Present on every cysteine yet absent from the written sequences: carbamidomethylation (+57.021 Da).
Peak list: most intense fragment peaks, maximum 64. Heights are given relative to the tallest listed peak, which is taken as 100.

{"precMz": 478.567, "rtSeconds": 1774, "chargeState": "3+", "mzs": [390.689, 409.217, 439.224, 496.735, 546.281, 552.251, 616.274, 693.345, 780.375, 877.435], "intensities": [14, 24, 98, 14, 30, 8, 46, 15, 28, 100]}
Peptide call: LAQEDPSFHFSR
Certainty: 99%
Other possibilities: nothing close
Mods: none; Share of listed intensity explained: 100%; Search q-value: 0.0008; Residues whose order the peaks leave open: L1-E4, F10-R12
Ions assigned: 390.689 y6²⁺; 409.217 y3; 439.224 y7²⁺; 496.735 y8²⁺; 546.281 y4; 552.251 y9-H2O²⁺; 616.274 y10-H2O²⁺; 693.345 y5; 780.375 y6; 877.435 y7

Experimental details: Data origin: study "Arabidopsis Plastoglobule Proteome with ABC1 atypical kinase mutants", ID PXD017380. Species of origin: Arabidopsis thaliana. Recorded for this sample: strain: Col-0; time: 2.5 weeks growth; medium: soil, 16 hour photoperiod. Peptides were produced with trypsin as the protease. Instrument: Q Exactive.